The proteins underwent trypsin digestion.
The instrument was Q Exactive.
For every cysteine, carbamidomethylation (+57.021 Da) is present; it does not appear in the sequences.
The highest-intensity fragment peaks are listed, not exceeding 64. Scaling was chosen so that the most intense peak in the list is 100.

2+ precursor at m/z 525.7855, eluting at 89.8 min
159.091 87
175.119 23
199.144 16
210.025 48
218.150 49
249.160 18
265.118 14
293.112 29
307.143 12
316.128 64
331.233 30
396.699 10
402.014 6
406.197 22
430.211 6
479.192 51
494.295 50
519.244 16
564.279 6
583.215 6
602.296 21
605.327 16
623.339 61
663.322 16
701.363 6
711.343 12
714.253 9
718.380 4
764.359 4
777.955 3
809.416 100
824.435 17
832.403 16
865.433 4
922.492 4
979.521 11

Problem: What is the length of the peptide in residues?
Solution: 9 residues.

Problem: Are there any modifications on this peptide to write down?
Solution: None.

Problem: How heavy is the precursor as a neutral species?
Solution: It is 1049.556 Da, since (m/z − 1.00728) × 2 gives that value.

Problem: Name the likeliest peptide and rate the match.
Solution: AGLWEYIAK, near certain, 99%

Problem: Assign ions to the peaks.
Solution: 218.15 = y(2); 331.23 = y(3); 494.30 = y(4); 623.34 = y(5); 809.42 = y(6); 922.49 = y(7); 979.52 = y(8); 605.33 = y(5)-H2O; 396.70 = y(6)-NH3^2+; 265.12 = EY-CO internal; 293.11 = EY internal; 316.13 = WE internal; 406.20 = EYI internal; 479.19 = WEY internal; 159.09 = immonium W

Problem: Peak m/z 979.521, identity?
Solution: m/z 979.521 is y(8): the last 8 residues (GLWEYIAK), charge 1+.

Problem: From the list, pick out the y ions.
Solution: y2, y3, y4, y5, y6, y7 and y8.

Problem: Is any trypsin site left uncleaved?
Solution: No missed sites.